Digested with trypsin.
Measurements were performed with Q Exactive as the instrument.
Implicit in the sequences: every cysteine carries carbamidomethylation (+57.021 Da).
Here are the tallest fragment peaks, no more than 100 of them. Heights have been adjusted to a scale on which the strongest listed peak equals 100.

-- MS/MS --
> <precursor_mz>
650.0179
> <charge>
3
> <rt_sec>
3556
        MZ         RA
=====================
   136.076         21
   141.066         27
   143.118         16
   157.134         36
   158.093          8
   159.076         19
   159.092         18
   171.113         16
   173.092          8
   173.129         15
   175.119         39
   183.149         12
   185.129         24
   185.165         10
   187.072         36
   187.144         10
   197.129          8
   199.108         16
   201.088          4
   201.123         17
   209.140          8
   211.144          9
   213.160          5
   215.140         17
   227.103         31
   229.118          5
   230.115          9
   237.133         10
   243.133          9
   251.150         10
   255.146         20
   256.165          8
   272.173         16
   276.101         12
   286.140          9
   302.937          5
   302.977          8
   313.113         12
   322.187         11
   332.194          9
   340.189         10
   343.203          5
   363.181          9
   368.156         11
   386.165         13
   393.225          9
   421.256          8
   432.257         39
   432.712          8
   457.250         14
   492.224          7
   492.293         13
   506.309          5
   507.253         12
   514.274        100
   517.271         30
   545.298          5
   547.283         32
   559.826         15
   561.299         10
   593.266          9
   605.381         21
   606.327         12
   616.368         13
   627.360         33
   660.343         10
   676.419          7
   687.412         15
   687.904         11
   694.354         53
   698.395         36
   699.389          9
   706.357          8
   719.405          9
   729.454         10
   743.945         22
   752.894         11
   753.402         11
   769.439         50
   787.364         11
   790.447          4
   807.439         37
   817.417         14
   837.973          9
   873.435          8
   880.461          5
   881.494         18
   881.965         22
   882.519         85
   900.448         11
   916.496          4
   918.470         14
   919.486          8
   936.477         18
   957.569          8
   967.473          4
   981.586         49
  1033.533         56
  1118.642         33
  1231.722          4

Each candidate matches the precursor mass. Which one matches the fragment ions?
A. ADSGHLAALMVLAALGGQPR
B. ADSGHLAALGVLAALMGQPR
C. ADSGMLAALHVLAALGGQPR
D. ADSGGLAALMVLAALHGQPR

Best fit: C
Matched b and y ions stand at 13 for A, 6 for B, 19 for C and 6 for D.

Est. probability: 99%
Peak annotations: y(5) at 514.274, y(9) at 882.519, y(8) at 769.439, y(10) at 981.586, y(1) at 175.119, y(7) at 698.395, b(2) at 187.072, y(11) at 1118.642, y(6) at 627.360, y(15)++ at 743.945, y(2)-NH3 at 255.146, a(2) at 159.076, y(18)++ at 881.494, y(2) at 272.173, y(14)++ at 687.412, y(11)++ at 559.826, y(4) at 457.250, y(12)++ at 616.368, b(4)-H2O at 313.113, int. SGM at 276.101, int. ALH at 322.187, int. AALH at 393.225, y(17)++ at 837.973, int. LAA at 256.165, y(1)-NH3 at 158.093, int. ALHV at 421.256, y(12) at 1231.722, b(10) at 967.473